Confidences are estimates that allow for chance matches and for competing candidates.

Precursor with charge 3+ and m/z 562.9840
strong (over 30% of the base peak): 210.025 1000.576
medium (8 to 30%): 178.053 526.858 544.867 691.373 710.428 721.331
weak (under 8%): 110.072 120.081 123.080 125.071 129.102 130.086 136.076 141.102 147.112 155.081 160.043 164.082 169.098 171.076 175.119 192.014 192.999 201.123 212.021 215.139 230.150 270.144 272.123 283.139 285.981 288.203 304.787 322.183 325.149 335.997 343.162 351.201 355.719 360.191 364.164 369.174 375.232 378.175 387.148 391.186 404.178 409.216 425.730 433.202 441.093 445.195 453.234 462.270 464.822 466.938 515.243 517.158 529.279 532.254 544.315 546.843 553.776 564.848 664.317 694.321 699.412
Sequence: TSTPATKPIVQTSSLR (0.99)
Mods: none; Theoretical neutral mass: 1685.9312 Da; Mass error: -0.6 ppm; Intensity explained: 36%; Cleavages seen: 8 of 15
What each peak is: [(1000.576, "y9"), (691.373, "y6"), (175.119, "y1"), (270.144, "internal TPA"), (699.412, "y13++"), (462.270, "y4"), (564.848, "y10++"), (272.123, "b3-H2O"), (171.076, "b2-H2O"), (369.174, "b4-H2O"), (404.178, "internal QTSS"), (375.232, "y3"), (288.203, "y2")]

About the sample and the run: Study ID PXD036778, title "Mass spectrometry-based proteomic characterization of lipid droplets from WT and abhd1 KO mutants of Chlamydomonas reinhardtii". Sample organism: Chlamydomonas reinhardtii. Sample details: material: isolated lipid droplets; treatment: nitrogen starvation; genotype: abhd1-1 knockout. Enzyme: trypsin. Data were collected on Q Exactive HF.